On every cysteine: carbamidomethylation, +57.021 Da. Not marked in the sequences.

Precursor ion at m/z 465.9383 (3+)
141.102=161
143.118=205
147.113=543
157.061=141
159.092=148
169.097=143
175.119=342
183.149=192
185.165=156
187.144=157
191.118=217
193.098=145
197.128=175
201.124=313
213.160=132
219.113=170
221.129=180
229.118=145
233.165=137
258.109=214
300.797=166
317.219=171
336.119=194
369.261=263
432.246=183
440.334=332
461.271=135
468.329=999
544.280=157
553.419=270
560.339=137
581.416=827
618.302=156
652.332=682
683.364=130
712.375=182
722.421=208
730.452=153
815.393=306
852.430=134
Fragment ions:
y1: 147.11
y3: 317.22
y4: 432.25
y6: 652.33
y7: 815.39
b3: 369.26
b4: 468.33
b5: 581.42
a4: 440.33
a5: 553.42
internal IV-CO: 185.17
internal IV: 213.16
internal GYD: 336.12
Candidate peptides:
1. RIVVLYGYDAVK, 99%
Formula: C66H106N16O17
Species: Rattus norvegicus
Observed mass: 1394.793 Da
Order taken from the database: R1-V3, G7-Y8, A10-V11

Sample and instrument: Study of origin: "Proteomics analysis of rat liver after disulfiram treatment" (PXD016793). The biological source of the sample is Rattus norvegicus. Peptides were generated by digestion with trypsin. Tandem mass spectra were obtained on Q Exactive by means of HCD fragmentation.